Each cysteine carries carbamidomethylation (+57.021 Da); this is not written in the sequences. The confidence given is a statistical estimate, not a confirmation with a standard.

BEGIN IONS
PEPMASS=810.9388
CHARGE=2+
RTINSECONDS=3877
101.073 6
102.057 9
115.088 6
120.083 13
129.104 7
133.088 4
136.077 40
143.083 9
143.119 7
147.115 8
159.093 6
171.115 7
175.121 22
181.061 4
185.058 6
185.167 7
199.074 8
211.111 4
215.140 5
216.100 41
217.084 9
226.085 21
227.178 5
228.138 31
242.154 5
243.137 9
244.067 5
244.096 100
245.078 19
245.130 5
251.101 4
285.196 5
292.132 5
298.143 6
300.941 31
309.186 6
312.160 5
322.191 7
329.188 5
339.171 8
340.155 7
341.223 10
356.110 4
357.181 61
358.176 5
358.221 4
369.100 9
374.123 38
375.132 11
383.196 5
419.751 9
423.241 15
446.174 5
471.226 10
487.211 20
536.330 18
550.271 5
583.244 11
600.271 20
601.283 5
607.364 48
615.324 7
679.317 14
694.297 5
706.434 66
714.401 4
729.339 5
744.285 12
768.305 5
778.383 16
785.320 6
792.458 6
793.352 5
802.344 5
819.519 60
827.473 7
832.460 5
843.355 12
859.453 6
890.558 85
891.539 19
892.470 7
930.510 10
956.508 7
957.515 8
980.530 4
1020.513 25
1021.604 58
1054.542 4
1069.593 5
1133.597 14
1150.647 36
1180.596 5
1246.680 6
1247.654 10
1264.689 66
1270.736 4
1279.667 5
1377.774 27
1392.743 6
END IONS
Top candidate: NELNEMAIVALTFR, 99%
Modified residues: none | Elemental formula: C71H117N19O22S | Calculated mass: 1619.8341 Da | Mass error: +17.8 ppm | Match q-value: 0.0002 | Protein match: Gfo/Idh/MocA family oxidoreductase (RAK27_00995, A0AAW9K4H3) | Location: 217-230 | Protein's organism: Carnobacterium maltaromaticum | Order not shown by the fragments: N1-E2
Peak labels: 175.12 is y(1), 322.19 is y(2), 423.24 is y(3), 536.33 is y(4), 607.36 is y(5), 706.43 is y(6), 819.52 is y(7), 890.56 is y(8), 1021.60 is y(9), 1150.65 is y(10), 1264.69 is y(11), 1377.77 is y(12), 244.10 is b(2), 357.18 is b(3), 471.23 is b(4), 600.27 is b(5), 802.34 is b(7), 1246.68 is y(11)-H2O, 1247.65 is y(11)-NH3, 226.09 is b(2)-H2O, 339.17 is b(3)-H2O, 340.16 is b(3)-NH3, 583.24 is b(5)-NH3, 785.32 is b(7)-NH3, 216.10 is a(2), 329.19 is a(3), 143.12 is internal VA-CO, 171.12 is internal VA, 215.14 is internal LT, 228.14 is internal LN, 243.14 is internal EL, 446.17 is internal NEMA, 102.06 is imm(E), 120.08 is imm(F)

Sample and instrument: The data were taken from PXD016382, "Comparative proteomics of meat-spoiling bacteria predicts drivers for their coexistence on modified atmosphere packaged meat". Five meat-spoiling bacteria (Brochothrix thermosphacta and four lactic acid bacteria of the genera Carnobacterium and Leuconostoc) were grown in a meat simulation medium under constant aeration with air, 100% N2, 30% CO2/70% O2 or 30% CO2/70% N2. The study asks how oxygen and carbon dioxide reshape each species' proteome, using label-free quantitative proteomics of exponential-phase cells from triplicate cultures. Experimental condition: material: bacterial cells; medium: meat simulation medium; time: exponential growth phase. The digestion used trypsin. Spectra were recorded on Q Exactive HF-X using HCD fragmentation.